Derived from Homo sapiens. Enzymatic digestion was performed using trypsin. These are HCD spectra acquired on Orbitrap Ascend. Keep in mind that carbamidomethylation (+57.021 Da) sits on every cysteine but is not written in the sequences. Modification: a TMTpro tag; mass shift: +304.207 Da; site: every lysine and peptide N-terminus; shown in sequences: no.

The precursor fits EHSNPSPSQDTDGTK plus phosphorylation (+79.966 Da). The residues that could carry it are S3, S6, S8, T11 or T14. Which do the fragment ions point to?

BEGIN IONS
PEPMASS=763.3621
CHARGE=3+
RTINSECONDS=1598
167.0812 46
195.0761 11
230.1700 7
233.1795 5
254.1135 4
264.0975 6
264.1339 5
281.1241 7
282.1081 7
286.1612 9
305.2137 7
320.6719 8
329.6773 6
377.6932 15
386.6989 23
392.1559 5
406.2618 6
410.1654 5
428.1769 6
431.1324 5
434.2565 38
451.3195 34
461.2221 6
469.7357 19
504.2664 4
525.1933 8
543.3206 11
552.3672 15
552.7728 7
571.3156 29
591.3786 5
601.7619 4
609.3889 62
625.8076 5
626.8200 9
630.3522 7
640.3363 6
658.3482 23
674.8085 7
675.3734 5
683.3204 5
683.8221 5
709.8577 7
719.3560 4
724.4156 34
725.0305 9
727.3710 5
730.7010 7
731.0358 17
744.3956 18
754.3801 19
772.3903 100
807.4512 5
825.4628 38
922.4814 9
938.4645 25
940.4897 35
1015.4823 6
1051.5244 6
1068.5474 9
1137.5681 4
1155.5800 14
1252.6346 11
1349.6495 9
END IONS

Ion evidence (y9++ at 626.8200, y8 at 1155.5800 and y9 at 1252.6346) fits S6, not S8. The observation of b4++ at 386.6989, b3 at 658.3482 and b4 at 772.3903 is consistent with S6 and inconsistent with S3. It is S6, and not T11, that fits y5 at 825.4628, y6 at 940.4897 and y8 at 1155.5800. EHSNPS(+79.97)PSQDTDGTK, with S6 as the site.

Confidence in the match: 0.99
Marked peaks:
y1 451.3195
y2 552.3672
y3 609.3889
y4 724.4156
y5 825.4628
y6 940.4897
y7 1068.5474
y8 1155.5800
y9 1252.6346
y9++ 626.8200
b1 434.2565
b2 571.3156
b2++ 286.1612
b3 658.3482
b3++ 329.6773
b4 772.3903
b4++ 386.6989
y3-H2O 591.3786
y5-H2O 807.4512
y6-H2O 922.4814
y7-NH3 1051.5244
y8-H2O 1137.5681
y11-H3PO4++ 709.8577
b3-H2O 640.3363
b3-H2O++ 320.6719
b4-H2O 754.3801
b4-H2O++ 377.6932
b6-H3PO4 938.4645
b6-H3PO4++ 469.7357
b8-H2O++ 601.7619
b9-H3PO4++ 625.8076
b10-H3PO4++ 683.3204
a1 406.2618
a2 543.3206
a3 630.3522
a4 744.3956
prec-H3PO4+++ 730.7010
internal PSQD 428.1769
whole tag 305.2137
b10-H3PO4++ 13C 683.8221
prec-H3PO4+++ 13C 731.0358